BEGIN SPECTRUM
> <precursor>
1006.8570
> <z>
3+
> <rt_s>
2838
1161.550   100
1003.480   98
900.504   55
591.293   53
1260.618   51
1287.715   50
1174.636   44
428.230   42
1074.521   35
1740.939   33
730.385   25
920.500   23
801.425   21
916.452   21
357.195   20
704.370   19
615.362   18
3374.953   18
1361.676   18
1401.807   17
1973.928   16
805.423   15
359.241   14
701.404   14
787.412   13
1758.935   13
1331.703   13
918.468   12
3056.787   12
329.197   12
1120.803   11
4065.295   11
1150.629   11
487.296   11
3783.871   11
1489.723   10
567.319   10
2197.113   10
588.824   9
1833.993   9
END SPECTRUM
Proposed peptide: [Carbamidomethyl]-LWAYLTIQQLLEQTVSASDADQQALR (75%); another sequence or form (25%)
Observed mass: 3017.549 Da
Fragment assignments:
- 359.241: y3
- 487.296: y4
- 615.362: y5
- 730.385: y6
- 801.425: y7
- 916.452: y8
- 1003.480: y9
- 1074.521: y10
- 1161.550: y11
- 1260.618: y12
- 1361.676: y13
- 1489.723: y14
- 1331.703: y24 2+
- 357.195: b2
- 428.230: b3
- 591.293: b4
- 704.370: b5
- 805.423: b6
- 1174.636: b9
- 1287.715: b10
- 1758.935: b14
- 2197.113: y20-NH3
- 787.412: b6-H2O
- 900.504: b7-H2O
- 1740.939: b14-H2O
- 329.197: a2

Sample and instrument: The sample was prepared from Homo sapiens. The proteins had been digested by trypsin. Note that the instrument was maXis.